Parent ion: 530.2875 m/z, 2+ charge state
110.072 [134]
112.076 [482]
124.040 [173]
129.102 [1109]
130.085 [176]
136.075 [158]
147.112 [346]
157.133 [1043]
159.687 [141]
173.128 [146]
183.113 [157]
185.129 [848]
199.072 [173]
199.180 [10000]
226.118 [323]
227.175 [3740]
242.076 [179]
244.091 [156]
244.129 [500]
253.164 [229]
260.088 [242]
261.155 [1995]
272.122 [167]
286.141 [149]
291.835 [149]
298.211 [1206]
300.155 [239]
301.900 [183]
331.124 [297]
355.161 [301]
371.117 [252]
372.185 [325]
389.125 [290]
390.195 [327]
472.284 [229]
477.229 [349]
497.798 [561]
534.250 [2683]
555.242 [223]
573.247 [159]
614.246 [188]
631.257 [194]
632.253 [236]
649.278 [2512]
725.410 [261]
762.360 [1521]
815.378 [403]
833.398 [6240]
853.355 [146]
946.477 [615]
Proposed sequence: LIALDGSENK (0.99)
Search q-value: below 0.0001 | Measured neutral mass: 1058.560 Da | Order not fixed by the main ion series: none
Ion assignments:
m/z 129.10: y1-H2O
m/z 130.09: y1-NH3
m/z 147.11: y1
m/z 157.13: IA-CO internal
m/z 185.13: IA internal
m/z 199.18: a2
m/z 227.18: b2
m/z 242.08: DGS-H2O internal
m/z 244.09: EN internal
m/z 244.13: y2-NH3
m/z 260.09: DGS internal
m/z 261.16: y2
m/z 286.14: LDG internal
m/z 298.21: b3
m/z 300.16: ALD internal
m/z 331.12: SEN internal
m/z 372.19: y3-H2O
m/z 390.20: y3
m/z 477.23: y4
m/z 534.25: y5
m/z 632.25: y6-NH3
m/z 649.28: y6
m/z 762.36: y7
m/z 833.40: y8
m/z 946.48: y9

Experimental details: Digestion of the proteins employed trypsin. Instrument: Q Exactive, HCD.